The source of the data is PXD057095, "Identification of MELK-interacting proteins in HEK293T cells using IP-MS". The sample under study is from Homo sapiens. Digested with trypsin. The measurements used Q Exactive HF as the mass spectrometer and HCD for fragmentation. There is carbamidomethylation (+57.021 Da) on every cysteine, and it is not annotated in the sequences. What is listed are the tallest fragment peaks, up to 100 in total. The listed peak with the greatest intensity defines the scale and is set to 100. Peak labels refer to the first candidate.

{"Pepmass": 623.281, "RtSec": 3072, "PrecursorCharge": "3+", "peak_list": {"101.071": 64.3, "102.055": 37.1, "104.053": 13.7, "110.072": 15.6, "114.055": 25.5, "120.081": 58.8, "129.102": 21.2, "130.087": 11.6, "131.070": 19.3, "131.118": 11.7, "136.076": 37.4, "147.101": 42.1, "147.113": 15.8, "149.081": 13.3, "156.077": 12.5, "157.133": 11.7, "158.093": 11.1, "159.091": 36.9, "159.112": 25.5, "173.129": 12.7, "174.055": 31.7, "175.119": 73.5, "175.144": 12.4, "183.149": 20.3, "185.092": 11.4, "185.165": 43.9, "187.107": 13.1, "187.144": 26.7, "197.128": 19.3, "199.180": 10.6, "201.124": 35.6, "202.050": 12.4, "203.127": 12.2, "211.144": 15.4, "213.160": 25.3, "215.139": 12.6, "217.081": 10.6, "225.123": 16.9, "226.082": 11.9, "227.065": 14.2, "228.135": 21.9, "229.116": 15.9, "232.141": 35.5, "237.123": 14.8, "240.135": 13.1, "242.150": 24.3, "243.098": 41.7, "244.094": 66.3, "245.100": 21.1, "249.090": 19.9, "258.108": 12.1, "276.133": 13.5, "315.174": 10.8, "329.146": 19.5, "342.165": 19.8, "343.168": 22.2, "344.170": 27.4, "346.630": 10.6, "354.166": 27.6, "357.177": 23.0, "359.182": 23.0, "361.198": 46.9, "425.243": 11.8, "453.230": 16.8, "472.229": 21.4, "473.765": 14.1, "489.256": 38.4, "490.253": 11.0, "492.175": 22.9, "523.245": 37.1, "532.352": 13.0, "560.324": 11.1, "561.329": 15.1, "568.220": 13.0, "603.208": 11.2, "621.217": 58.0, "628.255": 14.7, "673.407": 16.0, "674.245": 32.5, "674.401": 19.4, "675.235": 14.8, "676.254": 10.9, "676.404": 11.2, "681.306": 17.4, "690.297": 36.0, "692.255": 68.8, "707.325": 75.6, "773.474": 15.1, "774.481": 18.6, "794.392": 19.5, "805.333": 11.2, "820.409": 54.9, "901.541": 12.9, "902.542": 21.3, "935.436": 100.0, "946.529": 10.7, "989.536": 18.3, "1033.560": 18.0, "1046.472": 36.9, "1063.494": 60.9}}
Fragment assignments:
y1 175.119
y2 361.198
y3 489.256
y4 707.325
y4 2+ 354.166
y5 820.409
y6 935.436
y7 1063.494
b2 249.090
b4 492.175
b5 621.217
b6 692.255
b7 805.333
y1-NH3 158.093
y2-NH3 344.170
y3-NH3 472.229
y4-NH3 690.297
y7-NH3 1046.472
y7-H2O 2+ 523.245
b2-CH4SO 185.092
b5-H2O 603.208
b6-CH4SO 628.255
b6-H2O 674.245
internal QEA 329.146
internal IQD 357.177
imm. Q 101.071
imm. E 102.055
imm. M 104.053
imm. W 159.091
Proposed peptide: M(+15.99)TDQEAIQDLW(+31.99)QWR
Conf.: high, 90%
Modified residues: oxidation on M1 and dioxidation on W11; Elemental formula: C80H118N22O28S; Theoretical neutral mass: 1866.8207 Da; Intensity explained: 44%; Bonds covered: 11 of 13; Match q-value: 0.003; Species: Homo sapiens; Order not fixed by the main ion series: M1-T2, D3-Q4